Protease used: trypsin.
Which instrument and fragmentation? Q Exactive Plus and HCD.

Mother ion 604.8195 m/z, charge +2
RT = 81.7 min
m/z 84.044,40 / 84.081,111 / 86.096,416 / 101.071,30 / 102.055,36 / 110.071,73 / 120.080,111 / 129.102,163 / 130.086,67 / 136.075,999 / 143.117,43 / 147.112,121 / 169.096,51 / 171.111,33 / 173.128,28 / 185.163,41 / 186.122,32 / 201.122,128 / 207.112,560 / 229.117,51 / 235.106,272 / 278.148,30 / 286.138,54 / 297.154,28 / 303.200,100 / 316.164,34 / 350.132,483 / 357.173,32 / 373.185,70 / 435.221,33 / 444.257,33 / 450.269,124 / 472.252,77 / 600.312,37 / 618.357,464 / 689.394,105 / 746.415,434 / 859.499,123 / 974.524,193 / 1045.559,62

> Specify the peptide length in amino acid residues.
The peptide has 12 residues.

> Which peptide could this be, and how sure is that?
YADLGAPAFGVK
Match confidence: high, 99%

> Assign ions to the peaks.
immonium K-NH3 (84.081), immonium L/I (86.096), immonium F (120.080), y1-H2O (129.102), y1-NH3 (130.086), immonium Y (136.075), int LG-CO (143.117), y1 (147.112), int AP (169.096), int LG (171.111), int DL-CO (201.122), a2 (207.112), int DL (229.117), b2 (235.106), int DLG (286.138), int GAPA (297.154), y3 (303.200), int PAF (316.164), b3 (350.132), int ADLG (357.173), int PAFG (373.185), y4 (450.269), int PAFGV (472.252), y6 (618.357), y7 (689.394), y8 (746.415), y9 (859.499), y10 (974.524), y11 (1045.559)

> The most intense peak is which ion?
At m/z 136.075 the ion is immonium Y, which denotes the immonium ion of tyrosine.

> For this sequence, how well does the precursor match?
Compared with the calculated m/z (604.8191), the error amounts to +0.6 ppm.

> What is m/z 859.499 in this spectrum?
For m/z 859.499, the assignment is y9: the last 9 residues (LGAPAFGVK), charge 1+.

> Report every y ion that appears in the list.
y1, y3, y4, y6, y7, y8, y9, y10 and y11.